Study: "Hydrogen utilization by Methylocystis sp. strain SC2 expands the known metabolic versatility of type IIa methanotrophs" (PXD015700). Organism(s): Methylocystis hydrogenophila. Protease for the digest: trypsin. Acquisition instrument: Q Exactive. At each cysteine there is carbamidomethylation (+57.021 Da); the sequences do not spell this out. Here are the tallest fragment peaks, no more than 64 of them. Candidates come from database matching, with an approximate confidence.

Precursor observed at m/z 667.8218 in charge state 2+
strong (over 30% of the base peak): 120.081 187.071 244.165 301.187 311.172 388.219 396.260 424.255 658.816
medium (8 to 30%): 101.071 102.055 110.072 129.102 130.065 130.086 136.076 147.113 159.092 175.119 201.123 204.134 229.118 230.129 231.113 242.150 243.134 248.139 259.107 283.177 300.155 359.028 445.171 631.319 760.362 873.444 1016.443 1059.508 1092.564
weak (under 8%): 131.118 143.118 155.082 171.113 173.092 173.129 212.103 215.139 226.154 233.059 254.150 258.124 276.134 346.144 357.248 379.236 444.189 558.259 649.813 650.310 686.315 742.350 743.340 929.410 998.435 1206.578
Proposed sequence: QFGELEGWSPGK
Estimated confidence: almost certain
Alternative assignments: nothing close
Molecular formula: C61H87N15O19
Calculated monoisotopic mass: 1333.6303 Da
Error: -0.9 ppm
Bond coverage: 9 of 11
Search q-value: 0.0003
Observed mass: 1333.629 Da
Fragment ions: 147.11 (y1), 204.13 (y2), 301.19 (y3), 388.22 (y4), 631.32 (y6), 760.36 (y7), 873.44 (y8), 1059.51 (y10), 1206.58 (y11), 276.13 (b2), 129.10 (y1-H2O), 130.09 (y1-NH3), 283.18 (y3-H2O), 742.35 (y7-H2O), 258.12 (b2-H2O), 259.11 (b2-NH3), 444.19 (b4-H2O), 445.17 (b4-NH3), 558.26 (b5-NH3), 686.32 (b6-H2O), 743.34 (b7-H2O), 929.41 (b8-H2O), 1016.44 (b9-H2O), 101.07 (a1), 248.14 (a2), 658.82 (precursor-H2O++), 155.08 (int PG), 187.07 (int GE), 215.14 (int EL-CO), 243.13 (int EL), 300.16 (int GEL), 102.06 (Imm-E), 120.08 (Imm-F), 159.09 (Imm-W)